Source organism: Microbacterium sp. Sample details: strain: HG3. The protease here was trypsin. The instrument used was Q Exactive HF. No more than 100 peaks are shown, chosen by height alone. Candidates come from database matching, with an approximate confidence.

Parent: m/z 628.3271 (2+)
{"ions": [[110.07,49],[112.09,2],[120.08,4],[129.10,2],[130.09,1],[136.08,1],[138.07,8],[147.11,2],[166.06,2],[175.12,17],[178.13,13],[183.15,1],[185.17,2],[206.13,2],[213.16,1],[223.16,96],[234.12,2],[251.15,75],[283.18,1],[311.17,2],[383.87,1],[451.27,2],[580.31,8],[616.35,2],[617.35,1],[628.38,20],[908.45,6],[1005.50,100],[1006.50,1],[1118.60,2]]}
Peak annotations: 175.12 = y1 +R; 451.27 = y3 +YL; 580.31 = y4 +E; 908.45 = y8; 1005.50 = y9 +P; 1118.60 = y10 +L; 251.15 = b2 +HL; 223.16 = a2; 311.17 = int(PGGV); 110.07 = imm. H; 112.09 = imm. R-NH3; 136.08 = imm. Y; 1006.50 = y9+i
Assignment: HLPGGVDEYLR, almost certain
Mods: none; Elemental formula: C56H86N16O17; Precursor error: +3.2 ppm; Matched intensity: 84%; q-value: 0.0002; Order not fixed by the main ion series: G4-D7, Y9-L10